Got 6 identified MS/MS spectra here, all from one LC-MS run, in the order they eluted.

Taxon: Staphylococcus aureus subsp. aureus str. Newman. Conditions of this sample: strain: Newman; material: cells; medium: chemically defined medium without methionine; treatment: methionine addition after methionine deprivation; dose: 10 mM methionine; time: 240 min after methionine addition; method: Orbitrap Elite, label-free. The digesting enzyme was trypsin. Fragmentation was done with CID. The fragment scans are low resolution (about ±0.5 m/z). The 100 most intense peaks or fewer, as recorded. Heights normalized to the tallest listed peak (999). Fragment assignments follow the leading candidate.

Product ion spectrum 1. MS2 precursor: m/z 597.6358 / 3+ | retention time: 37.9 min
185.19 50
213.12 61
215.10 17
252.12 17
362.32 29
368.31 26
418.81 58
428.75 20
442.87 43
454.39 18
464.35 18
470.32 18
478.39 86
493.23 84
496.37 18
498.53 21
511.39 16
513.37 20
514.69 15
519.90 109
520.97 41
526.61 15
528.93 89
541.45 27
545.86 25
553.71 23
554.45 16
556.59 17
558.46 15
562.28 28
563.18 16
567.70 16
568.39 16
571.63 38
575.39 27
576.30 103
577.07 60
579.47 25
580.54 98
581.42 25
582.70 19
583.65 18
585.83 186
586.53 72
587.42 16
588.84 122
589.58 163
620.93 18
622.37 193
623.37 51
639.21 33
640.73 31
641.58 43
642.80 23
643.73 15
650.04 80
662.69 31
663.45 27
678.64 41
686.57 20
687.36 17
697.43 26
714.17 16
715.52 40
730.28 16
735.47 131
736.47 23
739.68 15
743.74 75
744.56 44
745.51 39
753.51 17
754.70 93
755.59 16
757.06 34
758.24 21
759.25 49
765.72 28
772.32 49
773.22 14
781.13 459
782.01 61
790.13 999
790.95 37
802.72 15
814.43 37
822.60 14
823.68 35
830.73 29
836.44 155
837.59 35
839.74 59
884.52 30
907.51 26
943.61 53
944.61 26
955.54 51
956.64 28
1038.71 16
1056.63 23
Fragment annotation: 185.19 a(2) | 213.12 b(2) | 362.32 y(3) | 442.87 b(8)^2+ | 478.39 b(9)^2+ | 493.23 y(4) | 513.37 b(5) | 519.90 b(10)-H2O^2+ | 528.93 b(10)^2+ | 622.37 y(5) | 650.04 b(12)^2+ | 697.43 y(12)^2+ | 715.52 b(13)^2+ | 735.47 y(6) | 736.47 y(6) 13C | 754.70 y(13)^2+ | 781.13 y(14)-H2O^2+ | 790.13 y(14)^2+ | 836.44 y(7) | 837.59 y(7) 13C | 884.52 b(8) | 907.51 y(8) | 955.54 b(9) | 956.64 b(9) 13C | 1056.63 b(10)
Peptide: LVANDKNEATLEMTNK
Est. probability: 99%
Elemental formula: C74H127N21O28S
Intensity explained: 53%
Neutral mass: 1789.886 Da

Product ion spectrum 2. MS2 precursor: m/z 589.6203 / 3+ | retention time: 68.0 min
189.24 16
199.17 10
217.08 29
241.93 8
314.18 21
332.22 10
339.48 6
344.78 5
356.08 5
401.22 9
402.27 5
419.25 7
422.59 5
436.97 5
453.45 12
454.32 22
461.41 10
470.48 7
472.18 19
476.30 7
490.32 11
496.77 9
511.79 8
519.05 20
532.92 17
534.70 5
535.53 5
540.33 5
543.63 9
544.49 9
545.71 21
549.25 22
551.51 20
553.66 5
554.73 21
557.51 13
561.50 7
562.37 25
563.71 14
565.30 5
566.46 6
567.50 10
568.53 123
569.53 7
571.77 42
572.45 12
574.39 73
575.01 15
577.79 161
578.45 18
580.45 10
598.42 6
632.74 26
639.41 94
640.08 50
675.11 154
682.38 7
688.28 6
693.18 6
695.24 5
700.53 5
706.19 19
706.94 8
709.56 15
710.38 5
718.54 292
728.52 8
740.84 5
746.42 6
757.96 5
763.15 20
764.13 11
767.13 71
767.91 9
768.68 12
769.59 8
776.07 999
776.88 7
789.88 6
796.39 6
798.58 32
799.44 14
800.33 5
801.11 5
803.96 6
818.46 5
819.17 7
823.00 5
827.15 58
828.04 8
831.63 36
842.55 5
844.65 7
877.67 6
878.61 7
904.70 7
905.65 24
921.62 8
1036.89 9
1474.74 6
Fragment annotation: 217.08 b(2) | 314.18 b(3)-H2O | 454.32 y(7)^2+ | 639.41 y(10)^2+ | 675.11 y(11)^2+ | 718.54 y(12)^2+ | 767.13 y(13)-H2O^2+ | 776.07 y(13)^2+
Peptide: DTDSALQENEELFKK
Est. probability: 90%
Elemental formula: C75H119N19O30
Intensity explained: 55%
Neutral mass: 1765.839 Da

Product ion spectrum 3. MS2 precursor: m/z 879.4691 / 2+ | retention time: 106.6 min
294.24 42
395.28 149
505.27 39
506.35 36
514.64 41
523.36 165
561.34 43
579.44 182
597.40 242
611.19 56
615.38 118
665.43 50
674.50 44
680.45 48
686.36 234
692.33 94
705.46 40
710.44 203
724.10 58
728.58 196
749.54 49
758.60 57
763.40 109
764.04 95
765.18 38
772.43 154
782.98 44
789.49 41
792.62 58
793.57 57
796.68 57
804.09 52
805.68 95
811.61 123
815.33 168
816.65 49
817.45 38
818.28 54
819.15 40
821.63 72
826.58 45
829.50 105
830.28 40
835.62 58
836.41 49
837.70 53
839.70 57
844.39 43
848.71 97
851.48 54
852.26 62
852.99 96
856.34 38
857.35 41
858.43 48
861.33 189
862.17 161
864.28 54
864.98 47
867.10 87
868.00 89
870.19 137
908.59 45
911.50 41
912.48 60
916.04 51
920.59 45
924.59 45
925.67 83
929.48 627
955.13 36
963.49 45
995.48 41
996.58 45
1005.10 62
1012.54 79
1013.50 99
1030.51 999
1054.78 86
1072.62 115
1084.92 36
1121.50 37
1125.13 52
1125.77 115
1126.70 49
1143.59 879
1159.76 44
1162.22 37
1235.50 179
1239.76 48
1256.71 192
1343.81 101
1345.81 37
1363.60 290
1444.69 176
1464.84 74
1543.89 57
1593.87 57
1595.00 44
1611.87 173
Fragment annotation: 294.24 y(2) | 395.28 y(3) | 505.27 y(4)-H2O | 523.36 y(4) | 597.40 b(6)-H2O | 615.38 b(6) | 686.36 y(5) | 710.44 b(7)-H2O | 728.58 b(7) | 763.40 y(13)-H2O^2+ | 772.43 y(13)^2+ | 811.61 b(8)-H2O | 815.33 y(6) | 829.50 b(8) | 911.50 y(7)-H2O | 912.48 y(7)-NH3 | 929.48 y(7) | 1012.54 y(8)-H2O | 1013.50 y(8)-NH3 | 1030.51 y(8) | 1072.62 b(10) | 1143.59 y(9) | 1256.71 y(10) | 1343.81 y(11) | 1345.81 b(12)-H2O | 1363.60 b(12) | 1444.69 y(12) | 1464.84 b(13) | 1543.89 y(13) | 1593.87 b(14)-H2O | 1595.00 b(14)-H2O 13C | 1611.87 b(14)
Peptide: TIVTSLITNEYQTFK
Est. probability: 99%
Elemental formula: C80H128N18O26
Intensity explained: 59%
Neutral mass: 1756.924 Da

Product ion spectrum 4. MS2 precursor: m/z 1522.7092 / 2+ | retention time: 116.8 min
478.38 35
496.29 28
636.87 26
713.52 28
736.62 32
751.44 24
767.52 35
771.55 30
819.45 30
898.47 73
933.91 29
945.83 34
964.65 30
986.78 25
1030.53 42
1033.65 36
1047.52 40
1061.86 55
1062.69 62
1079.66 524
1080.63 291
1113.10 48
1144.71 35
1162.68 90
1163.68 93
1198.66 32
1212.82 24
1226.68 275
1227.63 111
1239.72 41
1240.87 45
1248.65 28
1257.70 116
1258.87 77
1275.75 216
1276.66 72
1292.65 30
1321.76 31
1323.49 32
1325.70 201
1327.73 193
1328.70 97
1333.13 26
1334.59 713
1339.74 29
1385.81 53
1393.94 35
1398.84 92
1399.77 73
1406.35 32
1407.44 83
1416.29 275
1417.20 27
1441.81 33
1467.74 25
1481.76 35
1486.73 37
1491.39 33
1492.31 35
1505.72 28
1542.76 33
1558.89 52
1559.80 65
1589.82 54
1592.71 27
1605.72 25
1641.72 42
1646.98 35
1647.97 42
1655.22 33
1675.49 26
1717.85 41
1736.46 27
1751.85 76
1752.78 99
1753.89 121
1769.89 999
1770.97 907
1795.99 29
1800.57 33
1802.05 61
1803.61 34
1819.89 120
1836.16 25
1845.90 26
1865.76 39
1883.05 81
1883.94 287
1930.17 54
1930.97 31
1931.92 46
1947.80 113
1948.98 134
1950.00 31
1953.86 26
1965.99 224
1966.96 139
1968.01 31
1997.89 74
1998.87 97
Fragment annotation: 478.38 y(4)-H2O | 496.29 y(4) | 964.65 y(8)-H2O | 1030.53 b(9)-NH3 | 1047.52 b(9) | 1062.69 y(9)-NH3 | 1079.66 y(9) | 1080.63 y(9) 13C | 1144.71 b(10)-H2O | 1162.68 b(10) | 1226.68 y(10) | 1227.63 y(10) 13C | 1257.70 b(11)-H2O | 1258.87 b(11)-H2O 13C | 1275.75 b(11) | 1276.66 b(11) 13C | 1327.73 y(11) | 1328.70 y(11) 13C | 1334.59 y(23)^2+ | 1398.84 y(12) | 1399.77 y(12) 13C | 1486.73 b(13) | 1558.89 y(13) | 1646.98 b(14) | 1647.97 b(14) 13C | 1717.85 b(15) | 1751.85 y(15)-H2O | 1752.78 y(15)-NH3 | 1753.89 y(15)-NH3 13C | 1769.89 y(15) | 1770.97 y(15) 13C | 1883.05 y(16) | 1965.99 b(17) | 1966.96 b(17) 13C
Peptide: TLYPEVSEQDLPNC[Carbamidomethyl]ATFPNQMIEYGK
Est. probability: 90%
Elemental formula: C134H202N32O45S2
Intensity explained: 64%
Neutral mass: 3043.404 Da

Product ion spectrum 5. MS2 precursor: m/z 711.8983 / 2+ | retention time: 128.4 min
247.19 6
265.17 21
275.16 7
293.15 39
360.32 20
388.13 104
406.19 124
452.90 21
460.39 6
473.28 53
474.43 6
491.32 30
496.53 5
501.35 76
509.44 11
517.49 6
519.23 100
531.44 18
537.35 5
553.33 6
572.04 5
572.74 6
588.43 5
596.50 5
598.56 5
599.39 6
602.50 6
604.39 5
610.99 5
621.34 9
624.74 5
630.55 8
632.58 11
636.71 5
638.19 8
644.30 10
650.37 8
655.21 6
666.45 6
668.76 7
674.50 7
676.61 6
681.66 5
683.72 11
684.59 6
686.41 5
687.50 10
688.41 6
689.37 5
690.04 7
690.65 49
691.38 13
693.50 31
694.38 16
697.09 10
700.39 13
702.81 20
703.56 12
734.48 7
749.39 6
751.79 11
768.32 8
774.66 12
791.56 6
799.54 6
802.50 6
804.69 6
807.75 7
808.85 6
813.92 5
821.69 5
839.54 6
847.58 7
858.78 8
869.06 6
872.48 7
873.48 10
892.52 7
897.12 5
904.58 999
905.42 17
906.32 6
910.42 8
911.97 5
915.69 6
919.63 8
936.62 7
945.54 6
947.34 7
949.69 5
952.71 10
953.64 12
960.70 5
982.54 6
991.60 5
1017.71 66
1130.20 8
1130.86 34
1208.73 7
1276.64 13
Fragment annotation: 265.17 a(2) | 293.15 b(2) | 388.13 b(3)-H2O | 406.19 b(3) | 452.90 y(8)^2+ | 491.32 a(4) | 501.35 b(4)-H2O | 519.23 b(4) | 904.58 y(8) | 905.42 y(8) 13C | 1017.71 y(9) | 1130.86 y(10)
Peptide: EYLIPYIADVVK
Est. probability: 90%
Elemental formula: C69H107N13O19
Intensity explained: 68%
Neutral mass: 1421.782 Da

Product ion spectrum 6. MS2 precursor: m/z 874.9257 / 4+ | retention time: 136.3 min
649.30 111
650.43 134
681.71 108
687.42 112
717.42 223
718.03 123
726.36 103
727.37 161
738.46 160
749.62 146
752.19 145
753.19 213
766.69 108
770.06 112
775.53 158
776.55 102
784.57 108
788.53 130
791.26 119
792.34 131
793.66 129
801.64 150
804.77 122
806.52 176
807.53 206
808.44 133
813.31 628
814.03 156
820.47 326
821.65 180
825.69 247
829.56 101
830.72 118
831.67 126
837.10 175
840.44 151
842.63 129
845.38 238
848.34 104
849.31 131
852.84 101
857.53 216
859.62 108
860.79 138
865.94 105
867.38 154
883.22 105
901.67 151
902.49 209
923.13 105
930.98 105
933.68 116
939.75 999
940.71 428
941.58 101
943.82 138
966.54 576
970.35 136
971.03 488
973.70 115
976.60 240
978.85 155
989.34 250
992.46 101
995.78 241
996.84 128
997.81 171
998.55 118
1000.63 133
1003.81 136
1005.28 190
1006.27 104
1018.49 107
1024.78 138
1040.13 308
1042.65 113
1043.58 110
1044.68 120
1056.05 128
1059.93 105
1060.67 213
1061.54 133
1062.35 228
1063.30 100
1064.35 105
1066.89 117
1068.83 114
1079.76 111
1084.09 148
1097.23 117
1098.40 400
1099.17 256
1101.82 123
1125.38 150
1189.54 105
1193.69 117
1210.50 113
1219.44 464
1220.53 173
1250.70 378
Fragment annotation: 727.37 b(7) | 813.31 y(22)^3+ | 883.22 y(16)^2+ | 939.75 y(17)^2+ | 966.54 y(9) | 989.34 b(9) or y(18)^2+ | 1193.69 y(11) | 1219.44 y(22)^2+
Peptide: GQQINEGDFAPDFTVLDNDLNQVTLADYAGKK
Est. probability: 90%
Elemental formula: C153H234N40O54
Intensity explained: 19%
Neutral mass: 3495.674 Da